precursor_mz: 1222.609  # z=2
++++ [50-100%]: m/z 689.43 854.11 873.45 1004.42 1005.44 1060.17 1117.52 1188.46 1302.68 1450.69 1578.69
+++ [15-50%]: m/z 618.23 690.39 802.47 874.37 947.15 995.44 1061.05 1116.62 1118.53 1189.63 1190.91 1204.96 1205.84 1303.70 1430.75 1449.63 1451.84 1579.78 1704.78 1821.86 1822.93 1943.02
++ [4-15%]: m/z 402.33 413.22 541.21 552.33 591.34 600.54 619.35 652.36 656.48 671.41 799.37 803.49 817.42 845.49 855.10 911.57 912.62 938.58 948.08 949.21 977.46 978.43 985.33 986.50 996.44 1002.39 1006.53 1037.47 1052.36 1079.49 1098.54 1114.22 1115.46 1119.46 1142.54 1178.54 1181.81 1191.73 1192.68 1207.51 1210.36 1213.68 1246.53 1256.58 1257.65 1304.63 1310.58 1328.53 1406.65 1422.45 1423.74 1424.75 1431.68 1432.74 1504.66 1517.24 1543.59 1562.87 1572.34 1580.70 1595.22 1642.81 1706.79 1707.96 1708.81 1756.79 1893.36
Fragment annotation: 402.33 = y3; 618.23 = y5; 689.43 = y6; 802.47 = y7; 873.45 = y8; 1004.42 = y9; 1117.52 = y10; 1188.46 = y11; 1302.68 = y12; 1449.63 = y13; 1578.69 = y14; 1706.79 = y15; 854.11 = y15++; 1821.86 = y16; 911.57 = y16++; 947.15 = y17++; 1060.17 = y19++; 1116.62 = y20++; 552.33 = b5; 995.44 = b9; 1142.54 = b10; 1256.58 = b11; 1642.81 = b15; 671.41 = y6-H2O; 977.46 = b9-H2O; 1310.58 = b12-NH3; 1213.68 = precursor-H2O++; 619.35 = y5 isotope; 690.39 = y6 isotope; 803.49 = y7 isotope; 874.37 = y8 isotope; 996.44 = b9 isotope; 1005.44 = y9 isotope; 1118.53 = y10 isotope; 1189.63 = y11 isotope; 1257.65 = b11 isotope; 1303.70 = y12 isotope; 1450.69 = y13 isotope; 1579.78 = y14 isotope; 1707.96 = y15 isotope; 1822.93 = y16 isotope
Sequences that fit:
1. [Gln->pyro-Glu]-QTLPEADKEFNAIMALASEVQR (0.99)
PTMs: cyclisation to pyroglutamate on the N-terminus; Elemental formula: C106H170N28O36S; Monoisotopic mass: 2443.2053 Da; Explained intensity: 67%; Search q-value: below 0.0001; Source protein: Alpha-actinin, sarcomeric (CGI_10003110, K1RH58); Residues whose order the peaks leave open: Q1-T2, P4-E5, S18-E19, V20-R22

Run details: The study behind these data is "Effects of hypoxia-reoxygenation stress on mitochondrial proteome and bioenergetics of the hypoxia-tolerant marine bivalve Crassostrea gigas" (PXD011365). This sample is of Magallana gigas origin. Protein digestion was performed with trypsin. Expect fragment mass errors of up to 0.5 m/z.